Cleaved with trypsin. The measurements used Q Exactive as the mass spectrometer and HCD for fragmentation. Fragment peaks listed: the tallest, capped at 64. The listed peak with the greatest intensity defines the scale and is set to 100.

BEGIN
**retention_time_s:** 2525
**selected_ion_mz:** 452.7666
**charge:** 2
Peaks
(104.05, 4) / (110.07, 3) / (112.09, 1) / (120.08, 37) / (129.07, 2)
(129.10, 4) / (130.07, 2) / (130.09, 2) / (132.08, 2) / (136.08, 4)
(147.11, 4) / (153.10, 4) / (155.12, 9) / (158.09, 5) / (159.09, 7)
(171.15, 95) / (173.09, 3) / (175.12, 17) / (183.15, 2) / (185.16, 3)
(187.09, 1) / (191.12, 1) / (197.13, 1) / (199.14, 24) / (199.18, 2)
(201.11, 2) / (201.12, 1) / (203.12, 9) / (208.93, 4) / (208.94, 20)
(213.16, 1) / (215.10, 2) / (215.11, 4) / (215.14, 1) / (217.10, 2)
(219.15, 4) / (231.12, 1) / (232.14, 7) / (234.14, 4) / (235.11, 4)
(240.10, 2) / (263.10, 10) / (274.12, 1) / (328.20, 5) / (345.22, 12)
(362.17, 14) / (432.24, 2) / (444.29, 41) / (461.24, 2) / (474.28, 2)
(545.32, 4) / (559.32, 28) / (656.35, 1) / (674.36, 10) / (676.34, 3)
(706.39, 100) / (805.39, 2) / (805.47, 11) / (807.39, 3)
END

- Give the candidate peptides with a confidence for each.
  VVFDVIGR
Certainty: 0.99

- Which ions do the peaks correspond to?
  706.39 y6, 171.15 a2, 444.29 y4, 120.08 F immonium, 559.32 y5, 199.14 b2, 175.12 y1, 362.17 int(VFD), 345.22 y3, 263.10 int(FD), 232.14 y2, 328.20 b3-18, 158.09 y1-17, 215.11 y2-17, 235.11 int(FD-28), 185.16 int(VI-28), 461.24 b4, 215.10 int(DV), 213.16 int(VI), 112.09 R-17 immonium

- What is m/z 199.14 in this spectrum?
  At m/z 199.14: b2, corresponding to the first 2 residues (VV), charge 1+.

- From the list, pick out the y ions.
  y1, y2, y3, y4, y5 and y6.

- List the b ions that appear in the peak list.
  b2 and b4.